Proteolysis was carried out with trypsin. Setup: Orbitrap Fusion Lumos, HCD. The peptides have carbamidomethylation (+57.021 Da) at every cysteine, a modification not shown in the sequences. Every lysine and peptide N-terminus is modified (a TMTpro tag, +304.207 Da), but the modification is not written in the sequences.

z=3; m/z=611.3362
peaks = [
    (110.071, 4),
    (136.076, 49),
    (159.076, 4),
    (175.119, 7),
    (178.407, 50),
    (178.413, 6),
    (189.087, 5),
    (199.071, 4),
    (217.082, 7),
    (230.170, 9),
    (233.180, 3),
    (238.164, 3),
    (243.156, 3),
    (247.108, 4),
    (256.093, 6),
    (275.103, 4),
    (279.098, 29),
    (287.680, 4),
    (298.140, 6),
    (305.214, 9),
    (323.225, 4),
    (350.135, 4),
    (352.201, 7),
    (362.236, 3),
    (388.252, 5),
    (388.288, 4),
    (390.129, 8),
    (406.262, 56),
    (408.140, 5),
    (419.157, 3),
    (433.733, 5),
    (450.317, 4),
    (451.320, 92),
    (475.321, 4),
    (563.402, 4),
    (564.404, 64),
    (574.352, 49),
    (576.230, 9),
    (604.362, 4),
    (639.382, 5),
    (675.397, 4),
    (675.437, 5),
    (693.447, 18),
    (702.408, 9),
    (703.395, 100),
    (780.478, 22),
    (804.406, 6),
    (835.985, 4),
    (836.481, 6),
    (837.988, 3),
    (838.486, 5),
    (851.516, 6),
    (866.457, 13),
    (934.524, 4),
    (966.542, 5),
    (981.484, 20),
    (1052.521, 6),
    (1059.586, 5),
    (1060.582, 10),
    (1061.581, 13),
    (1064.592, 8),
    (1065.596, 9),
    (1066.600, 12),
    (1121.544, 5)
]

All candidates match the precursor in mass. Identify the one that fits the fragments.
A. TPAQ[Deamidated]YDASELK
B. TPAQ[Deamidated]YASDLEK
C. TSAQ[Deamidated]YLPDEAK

A.

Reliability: confident, 99%
Fragment assignments:
y1	451.320
y2	564.404
y3	693.447
y4	780.478
y5	851.516
y6	966.542
b1	406.262
b3	574.352
b4	703.395
b5	866.457
b6	981.484
b7	1052.521
y3-H2O	675.437
b8-H2O	1121.544
a2	475.321
a4	675.397
internal-AS	159.076
internal-SE-CO	189.087
internal-SE-H2O	199.071
internal-SE	217.082
internal-YD	279.098
internal-PAQ[Deamidated]	298.140
internal-YDA	350.135
internal-Q[Deamidated]YD	408.140
internal-PAQ[Deamidated]YD	576.230
imm. Y	136.076
cleaved tag	305.214